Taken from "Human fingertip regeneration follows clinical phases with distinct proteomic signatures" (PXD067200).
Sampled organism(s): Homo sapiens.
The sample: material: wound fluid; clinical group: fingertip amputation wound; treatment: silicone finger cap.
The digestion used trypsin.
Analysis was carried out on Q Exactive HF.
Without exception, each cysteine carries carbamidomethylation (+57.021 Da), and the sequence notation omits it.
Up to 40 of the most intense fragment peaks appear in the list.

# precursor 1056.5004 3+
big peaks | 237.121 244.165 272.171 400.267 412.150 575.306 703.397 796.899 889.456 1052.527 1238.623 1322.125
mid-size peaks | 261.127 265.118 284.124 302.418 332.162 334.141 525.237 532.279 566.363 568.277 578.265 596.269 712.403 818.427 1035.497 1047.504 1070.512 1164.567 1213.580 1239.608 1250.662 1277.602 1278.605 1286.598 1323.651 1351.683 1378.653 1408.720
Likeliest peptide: TYM[+15.9949]LAFDVNDEKNW[+15.9949]GLSVYADKPETTK
ID confidence: outside chance
Neutral mass: 3166.479 Da
Identified fragments: 237.12 is a2, 261.13 is internal-M[+15.9949]L, 265.12 is b2, 332.16 is internal-M[+15.9949]LA, 334.14 is internal-AFD, 412.15 is b3, 525.24 is b4, 568.28 is a5, 575.31 is y5, 578.27 is b5-H2O, 596.27 is b5, 703.40 is y6, 796.90 is y14-H2O++, 818.43 is y7, 889.46 is y8, 1035.50 is y9-NH3, 1052.53 is y9, 1238.62 is y11, 1277.60 is y22-H2O++, 1286.60 is y22++, 1322.13 is y23++, 1351.68 is y12, 1378.65 is y24++, 1408.72 is y13